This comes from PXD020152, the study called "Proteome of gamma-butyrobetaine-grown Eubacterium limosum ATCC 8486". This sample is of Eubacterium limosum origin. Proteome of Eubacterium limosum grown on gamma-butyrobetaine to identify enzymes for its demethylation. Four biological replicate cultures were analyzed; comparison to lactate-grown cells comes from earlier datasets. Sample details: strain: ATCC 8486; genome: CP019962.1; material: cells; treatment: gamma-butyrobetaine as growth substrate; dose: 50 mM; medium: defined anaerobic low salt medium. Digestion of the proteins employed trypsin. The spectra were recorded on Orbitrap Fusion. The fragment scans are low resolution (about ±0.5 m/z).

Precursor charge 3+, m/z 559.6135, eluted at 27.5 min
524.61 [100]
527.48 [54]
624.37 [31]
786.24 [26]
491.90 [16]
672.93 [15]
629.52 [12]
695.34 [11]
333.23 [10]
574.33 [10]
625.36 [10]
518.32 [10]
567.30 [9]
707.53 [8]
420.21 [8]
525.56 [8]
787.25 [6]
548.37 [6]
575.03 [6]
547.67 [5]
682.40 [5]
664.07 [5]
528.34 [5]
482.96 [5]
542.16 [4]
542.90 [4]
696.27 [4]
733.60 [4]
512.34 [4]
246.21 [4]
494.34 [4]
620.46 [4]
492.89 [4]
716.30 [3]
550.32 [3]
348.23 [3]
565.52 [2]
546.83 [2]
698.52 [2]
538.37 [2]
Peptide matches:
1. EAISEGPQAVAGFSSAR	99%
PTMs: none
Bond coverage: 8 of 16
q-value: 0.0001
Measured neutral mass: 1675.819 Da
Order taken from the database: E1-I3, S4-E5, G6-V10, A16-R17
Peak assignments: y2 (246.21) | y3 (333.23) | y4 (420.21) | y5 (567.30) | y6 (624.37) | y7 (695.34) | y7²⁺ (348.23) | y12²⁺ (574.33) | y14²⁺ (682.40) | b10²⁺ (491.90) | b11²⁺ (527.48) | b13²⁺ (629.52) | b14²⁺ (672.93) | y5-NH3 (550.32) | b5-H2O (512.34) | b11-H2O²⁺ (518.32) | b12-H2O²⁺ (546.83) | b15-H2O²⁺ (707.53) | y6 isotope (625.36) | y7 isotope (696.27)